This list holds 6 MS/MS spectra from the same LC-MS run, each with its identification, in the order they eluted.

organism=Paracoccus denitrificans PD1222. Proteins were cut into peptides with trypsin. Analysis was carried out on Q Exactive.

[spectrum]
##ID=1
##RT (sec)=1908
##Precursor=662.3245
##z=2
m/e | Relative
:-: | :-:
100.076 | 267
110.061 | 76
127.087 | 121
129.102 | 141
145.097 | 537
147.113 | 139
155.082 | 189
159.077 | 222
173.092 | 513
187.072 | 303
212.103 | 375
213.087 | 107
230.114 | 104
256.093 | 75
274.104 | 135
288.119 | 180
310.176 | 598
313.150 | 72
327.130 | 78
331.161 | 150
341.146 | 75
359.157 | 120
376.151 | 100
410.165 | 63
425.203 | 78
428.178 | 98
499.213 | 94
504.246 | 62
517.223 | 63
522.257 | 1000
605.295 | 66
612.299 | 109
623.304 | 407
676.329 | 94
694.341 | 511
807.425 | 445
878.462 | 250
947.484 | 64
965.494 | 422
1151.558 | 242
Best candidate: ATGESALATPDYK
Conf.: near certain, 99%
Calculated monoisotopic mass: 1322.6354 Da; Precursor error: -0.7 ppm; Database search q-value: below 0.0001; From protein: Endoribonuclease L-PSP (Pden_3910, A1B8Y2); Neutral mass: 1322.634 Da
Ions assigned: 522.257 = y4 | 310.176 = y2 | 145.097 = a2 | 173.092 = b2 | 694.341 = y6 | 807.425 = y7 | 965.494 = y9 | 623.304 = y5 | 212.103 = b3-H2O | 187.072 = GE internal | 878.462 = y8 | 1151.558 = y11 | 159.077 = TG internal | 155.082 = b2-H2O | 288.119 = TGE internal | 331.161 = a4 | 129.102 = y1-H2O | 147.113 = y1 | 274.104 = GES internal | 359.157 = b4 | 612.299 = b7-H2O | 213.087 = PD internal | 230.114 = b3 | 376.151 = PDY internal | 428.178 = b5-H2O | 499.213 = b6-H2O | 676.329 = y6-H2O | 425.203 = y3 | 256.093 = GES-H2O internal | 341.146 = b4-H2O | 605.295 = y5-H2O | 947.484 = y9-H2O | 517.223 = b6 | 504.246 = y4-H2O

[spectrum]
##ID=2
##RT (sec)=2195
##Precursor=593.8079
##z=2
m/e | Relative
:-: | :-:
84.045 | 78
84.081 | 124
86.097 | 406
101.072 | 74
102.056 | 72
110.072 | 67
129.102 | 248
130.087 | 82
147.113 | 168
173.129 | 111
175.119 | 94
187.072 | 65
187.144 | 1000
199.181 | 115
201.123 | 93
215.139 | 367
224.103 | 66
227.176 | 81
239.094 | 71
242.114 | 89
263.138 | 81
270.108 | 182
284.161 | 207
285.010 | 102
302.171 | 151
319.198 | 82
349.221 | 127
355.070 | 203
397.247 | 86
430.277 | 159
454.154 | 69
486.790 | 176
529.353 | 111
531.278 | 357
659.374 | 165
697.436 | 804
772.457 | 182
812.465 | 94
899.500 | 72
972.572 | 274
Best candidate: EGTSDPAVAALR
Conf.: near certain, 99%
Calculated monoisotopic mass: 1185.5990 Da; Precursor error: +1.9 ppm; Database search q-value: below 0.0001; From protein: Peptidoglycan-binding domain 1 protein (Pden_1240, A1B1F1); Neutral mass: 1185.601 Da
Ions assigned: 697.436 = y7 | 86.097 = L/I immonium | 270.108 = b3-H2O | 430.277 = y4 | 349.221 = y7++ | 812.465 = y8 | 175.119 = y1 | 84.045 = E-H2O immonium | 899.500 = y9 | 102.056 = a1 | 187.072 = b2
Probable second peptide in the scan: TLSIIKPDATK, charge 2, m/z 593.86; its peaks: 147.113 = y1 | 215.139 = b2 | 302.171 = b3 | 319.198 = y3 | 531.278 = y5 | 659.374 = y6 | 772.457 = y7 | 972.572 = y9

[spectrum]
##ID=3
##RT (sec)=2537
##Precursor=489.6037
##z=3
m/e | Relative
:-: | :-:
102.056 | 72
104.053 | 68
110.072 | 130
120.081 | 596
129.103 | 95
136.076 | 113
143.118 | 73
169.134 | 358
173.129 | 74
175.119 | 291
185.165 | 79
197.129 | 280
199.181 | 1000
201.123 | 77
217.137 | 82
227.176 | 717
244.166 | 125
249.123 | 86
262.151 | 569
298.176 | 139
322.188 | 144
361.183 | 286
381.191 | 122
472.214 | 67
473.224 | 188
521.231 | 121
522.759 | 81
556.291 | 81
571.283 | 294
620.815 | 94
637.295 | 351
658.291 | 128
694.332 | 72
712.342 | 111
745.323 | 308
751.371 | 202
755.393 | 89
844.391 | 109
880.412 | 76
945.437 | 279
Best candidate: IIVPVTVSHGSDSR
Conf.: near certain, 99%
Calculated monoisotopic mass: 1465.7889 Da; Precursor error: +0.3 ppm; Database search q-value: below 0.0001; From protein: MscS Mechanosensitive ion channel (Pden_3862, A1B8T4); Neutral mass: 1465.789 Da
Ions assigned: 199.181 = a2 | 227.176 = b2 | 262.151 = y2 | 169.134 = VP-CO internal | 745.323 = y7 | 571.283 = y11++ | 175.119 = y1 | 197.129 = VP internal | 945.437 = y9 | 473.224 = y9++ | 298.176 = PVT internal | 110.072 = H immonium | 658.291 = y6 | 381.191 = y11+++ | 521.231 = y5 | 844.391 = y8 | 620.815 = y12++ | 522.759 = y10++ | 201.123 = VT internal | 173.129 = VT-CO internal

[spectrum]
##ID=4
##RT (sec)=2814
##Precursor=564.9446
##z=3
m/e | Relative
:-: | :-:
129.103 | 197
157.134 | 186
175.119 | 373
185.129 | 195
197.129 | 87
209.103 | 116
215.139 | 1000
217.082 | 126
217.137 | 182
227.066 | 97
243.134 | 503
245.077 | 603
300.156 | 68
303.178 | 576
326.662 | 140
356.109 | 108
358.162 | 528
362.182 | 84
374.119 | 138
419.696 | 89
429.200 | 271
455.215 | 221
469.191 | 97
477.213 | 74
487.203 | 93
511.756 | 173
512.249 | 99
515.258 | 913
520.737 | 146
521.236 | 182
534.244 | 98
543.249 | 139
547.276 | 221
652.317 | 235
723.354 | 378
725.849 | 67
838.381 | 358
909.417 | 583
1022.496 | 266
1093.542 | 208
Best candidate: IEDELALADAHPDGAR
Conf.: very likely, 90%
Calculated monoisotopic mass: 1691.8115 Da; Precursor error: +0.3 ppm; Neutral mass: 1691.812 Da
Ions assigned: 215.139 = a2 | 515.258 = y5 | 245.077 = ED internal | 909.417 = y9 | 303.178 = y3 | 358.162 = b3 | 243.134 = b2 | 723.354 = y7 | 175.119 = y1 | 838.381 = y8 | 429.200 = DELA internal | 1022.496 = y10 | 652.317 = y6 | 455.215 = y9++ | 547.276 = y11++ | 1093.542 = y11 | 185.129 = LA internal | 157.134 = LA-CO internal | 511.756 = y10++ | 326.662 = y6++ | 374.119 = EDE internal | 217.082 = ED-CO internal | 209.103 = AH internal | 356.109 = EDE-H2O internal | 227.066 = ED-H2O internal | 469.191 = b4-H2O | 487.203 = b4 | 419.696 = y8++ | 362.182 = y7++ | 300.156 = LAD internal | 725.849 = y14++

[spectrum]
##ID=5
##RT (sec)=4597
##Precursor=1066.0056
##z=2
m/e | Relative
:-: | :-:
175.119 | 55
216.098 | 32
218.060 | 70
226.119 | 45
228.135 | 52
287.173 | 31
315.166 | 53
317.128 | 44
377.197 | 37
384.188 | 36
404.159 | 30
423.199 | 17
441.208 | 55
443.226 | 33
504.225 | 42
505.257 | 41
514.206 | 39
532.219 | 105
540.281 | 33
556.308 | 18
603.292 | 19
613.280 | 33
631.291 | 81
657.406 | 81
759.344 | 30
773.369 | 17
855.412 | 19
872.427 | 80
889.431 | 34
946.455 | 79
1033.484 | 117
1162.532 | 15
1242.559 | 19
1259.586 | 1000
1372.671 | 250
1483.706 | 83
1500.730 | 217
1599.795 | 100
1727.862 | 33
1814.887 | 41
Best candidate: GC[Carbamidomethyl]VSGAVQLPESGPTWQAMR
Conf.: near certain, 99%
Calculated monoisotopic mass: 2129.9986 Da; Precursor error: -0.9 ppm; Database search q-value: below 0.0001; From protein: Murein endopeptidase, Metallo peptidase, MEROPS family M74 (Pden_2659, A1B5F2); Neutral mass: 2129.997 Da
Ions assigned: 1259.586 = y11 | 1372.671 = y12 | 1500.730 = y13 | 1033.484 = y9 | 532.219 = b6 | 1599.795 = y14 | 1483.706 = y13-NH3 | 631.291 = b7 | 872.427 = b9 | 946.455 = y8 | 218.060 = b2 | 175.119 = y1 | 315.166 = VSGA internal | 228.135 = VQ internal | 317.128 = b3 | 504.225 = a6 | 1814.887 = y17 | 505.257 = y4 | 514.206 = b6-H2O | 377.197 = y3 | 889.431 = y7 | 613.280 = b7-H2O | 1727.862 = y16 | 216.098 = SGA internal | 759.344 = b8 | 404.159 = b4 | 855.412 = b9-NH3 | 603.292 = a7 | 1162.532 = y10

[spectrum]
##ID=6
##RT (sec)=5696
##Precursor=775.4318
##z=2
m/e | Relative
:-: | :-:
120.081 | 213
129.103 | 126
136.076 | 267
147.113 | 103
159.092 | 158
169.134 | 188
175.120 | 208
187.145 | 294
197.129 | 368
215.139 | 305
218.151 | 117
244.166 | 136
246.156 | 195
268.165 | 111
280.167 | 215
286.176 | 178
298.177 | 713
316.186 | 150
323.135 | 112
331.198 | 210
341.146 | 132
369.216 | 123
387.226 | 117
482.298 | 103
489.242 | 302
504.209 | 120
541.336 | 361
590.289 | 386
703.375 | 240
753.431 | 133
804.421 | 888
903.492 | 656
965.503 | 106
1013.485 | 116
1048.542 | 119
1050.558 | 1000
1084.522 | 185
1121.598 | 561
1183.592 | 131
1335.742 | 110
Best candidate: LTTLAFVTLTGGEAR
Conf.: near certain, 99%
Calculated monoisotopic mass: 1548.8512 Da; Precursor error: -1.4 ppm; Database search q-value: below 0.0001; From protein: PfkB domain protein (Pden_2946, A1B686); Neutral mass: 1548.849 Da
Ions assigned: 1050.558 = y10 | 804.421 = y8 | 298.177 = b3-H2O | 903.492 = y9 | 1121.598 = y11 | 590.289 = y6 | 197.129 = b2-H2O | 215.139 = b2 | 489.242 = y5 | 187.145 = a2 | 703.375 = y7 | 120.081 = F immonium | 175.120 = y1 | 246.156 = y2 | 286.176 = TLA internal | 316.186 = b3 | 387.226 = TTLA internal | 268.165 = TLA-H2O internal | 482.298 = b5-H2O